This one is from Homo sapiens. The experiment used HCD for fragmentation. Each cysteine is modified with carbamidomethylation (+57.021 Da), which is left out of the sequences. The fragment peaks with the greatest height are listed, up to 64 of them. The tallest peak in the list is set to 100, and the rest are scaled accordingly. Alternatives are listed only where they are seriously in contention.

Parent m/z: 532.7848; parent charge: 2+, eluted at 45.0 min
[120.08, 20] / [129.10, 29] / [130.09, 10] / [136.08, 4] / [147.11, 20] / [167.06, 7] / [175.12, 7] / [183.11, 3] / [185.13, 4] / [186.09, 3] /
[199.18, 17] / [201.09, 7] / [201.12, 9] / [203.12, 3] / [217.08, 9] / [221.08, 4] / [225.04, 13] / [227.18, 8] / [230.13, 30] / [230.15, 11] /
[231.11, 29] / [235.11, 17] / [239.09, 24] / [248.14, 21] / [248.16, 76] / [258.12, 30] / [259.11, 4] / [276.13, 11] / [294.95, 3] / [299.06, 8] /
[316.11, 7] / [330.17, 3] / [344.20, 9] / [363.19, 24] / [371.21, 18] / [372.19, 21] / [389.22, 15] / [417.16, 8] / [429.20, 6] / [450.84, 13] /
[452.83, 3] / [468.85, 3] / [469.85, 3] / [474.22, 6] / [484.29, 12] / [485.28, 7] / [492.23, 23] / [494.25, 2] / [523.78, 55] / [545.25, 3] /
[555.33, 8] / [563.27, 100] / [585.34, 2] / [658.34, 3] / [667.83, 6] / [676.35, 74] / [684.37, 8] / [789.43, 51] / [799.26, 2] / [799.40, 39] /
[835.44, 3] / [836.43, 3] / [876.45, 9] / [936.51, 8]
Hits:
* QFLLAEDTK	confident
Theoretical neutral mass: 1063.5550 Da | Error: +0.1 ppm | Intensity explained: 77% | Bonds covered: 8 of 8
Peak annotations: [(120.08, "imm F"), (129.10, "y1-H2O"), (130.09, "y1-NH3"), (147.11, "y1"), (185.13, "internal-LA"), (199.18, "internal-LL-CO"), (201.09, "internal-AE"), (217.08, "internal-DT"), (227.18, "internal-LL"), (230.15, "y2-H2O"), (248.14, "a2"), (248.16, "y2"), (258.12, "b2-H2O"), (259.11, "b2-NH3"), (276.13, "b2"), (316.11, "internal-AED"), (330.17, "y6-NH3++"), (363.19, "y3"), (371.21, "b3-H2O"), (372.19, "b3-NH3"), (389.22, "b3"), (417.16, "internal-AEDT"), (474.22, "y4-H2O"), (484.29, "b4-H2O"), (485.28, "b4-NH3"), (492.23, "y4"), (523.78, "p-H2O++"), (545.25, "y5-H2O"), (555.33, "b5-H2O"), (563.27, "y5"), (658.34, "y6-H2O"), (676.35, "y6"), (684.37, "b6-H2O"), (789.43, "y7"), (799.40, "b7-H2O"), (936.51, "y8")]